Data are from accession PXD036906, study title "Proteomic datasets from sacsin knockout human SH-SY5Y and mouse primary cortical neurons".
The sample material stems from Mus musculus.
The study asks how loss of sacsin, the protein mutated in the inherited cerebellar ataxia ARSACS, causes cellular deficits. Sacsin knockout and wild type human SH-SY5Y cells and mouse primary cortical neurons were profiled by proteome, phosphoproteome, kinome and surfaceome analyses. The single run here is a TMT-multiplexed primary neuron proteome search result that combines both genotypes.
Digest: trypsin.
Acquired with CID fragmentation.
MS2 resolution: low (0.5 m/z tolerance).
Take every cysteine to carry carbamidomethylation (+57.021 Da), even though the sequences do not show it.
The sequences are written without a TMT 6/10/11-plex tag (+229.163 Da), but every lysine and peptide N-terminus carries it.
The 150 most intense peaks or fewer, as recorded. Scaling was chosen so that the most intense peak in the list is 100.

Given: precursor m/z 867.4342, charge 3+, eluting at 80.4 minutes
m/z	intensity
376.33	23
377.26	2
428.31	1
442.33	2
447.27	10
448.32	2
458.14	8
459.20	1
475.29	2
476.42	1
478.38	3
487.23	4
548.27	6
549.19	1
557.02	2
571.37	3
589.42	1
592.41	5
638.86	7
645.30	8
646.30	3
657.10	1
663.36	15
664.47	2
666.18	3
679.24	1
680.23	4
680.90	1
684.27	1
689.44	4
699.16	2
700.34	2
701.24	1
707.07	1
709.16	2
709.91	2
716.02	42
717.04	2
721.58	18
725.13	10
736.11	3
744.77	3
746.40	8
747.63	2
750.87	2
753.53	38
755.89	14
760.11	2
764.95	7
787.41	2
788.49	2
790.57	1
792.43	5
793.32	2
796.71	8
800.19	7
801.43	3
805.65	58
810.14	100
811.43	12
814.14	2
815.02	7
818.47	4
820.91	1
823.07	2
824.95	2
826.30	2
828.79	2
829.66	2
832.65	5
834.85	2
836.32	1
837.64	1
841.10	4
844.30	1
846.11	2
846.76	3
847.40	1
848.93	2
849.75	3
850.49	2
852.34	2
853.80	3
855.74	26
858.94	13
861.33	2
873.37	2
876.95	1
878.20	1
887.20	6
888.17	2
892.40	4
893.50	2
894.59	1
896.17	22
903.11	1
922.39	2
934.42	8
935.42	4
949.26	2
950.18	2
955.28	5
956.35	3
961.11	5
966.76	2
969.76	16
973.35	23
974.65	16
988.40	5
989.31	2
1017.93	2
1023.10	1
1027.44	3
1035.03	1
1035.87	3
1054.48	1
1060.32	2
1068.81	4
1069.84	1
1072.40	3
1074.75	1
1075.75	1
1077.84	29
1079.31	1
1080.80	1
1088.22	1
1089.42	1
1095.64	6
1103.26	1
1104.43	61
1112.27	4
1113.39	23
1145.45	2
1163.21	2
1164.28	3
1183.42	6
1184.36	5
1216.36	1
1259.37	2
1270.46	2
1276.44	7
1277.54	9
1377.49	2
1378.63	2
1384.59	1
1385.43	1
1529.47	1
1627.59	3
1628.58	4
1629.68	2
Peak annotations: 376.33: y1 +K, 447.27: y2 +A, 548.27: y3 +T, 663.36: y4 +D, 810.14: y5 +F, 973.35: y6 +Y, 1072.40: y7 +V, 442.33: b2 +IV, 892.40: b6, 1183.42: b9 +GYA, 721.58: b12++ +SNG, 764.95: b13++ +S, 1627.59: b14 +V, 896.17: b15++ +Y, 969.76: b16++ +F, 1077.84: b18++ +DT, 1113.39: b19++ +A, 645.30: y4-H2O, 792.43: y5-H2O, 755.89: b13-H2O++, 805.65: b14-H2O++, 1104.43: b19-H2O++, 377.26: y1 iso1, 448.32: y2 iso1, 549.19: y3 iso1, 664.47: y4 iso1, 793.32: y5-H2O iso1, 893.50: b6 iso1, 1184.36: b9 iso1
Plausible peptides:
- IVDN[Deamidated]GYGYASNGSVYFDTAK | 0.90
Theoretical neutral mass: 2599.2848 Da
Matched intensity: 51%
Bond coverage: 11 of 19
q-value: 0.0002
From protein: Cysteine--tRNA ligase, cytoplasmic (Cars1, Q9ER72)
Position in protein: 338-357
Species: Mus musculus
Measured neutral mass: 2599.281 Da
Stretches of unproven order: I1-V2, D3-Y6, G7-A9, S10-G12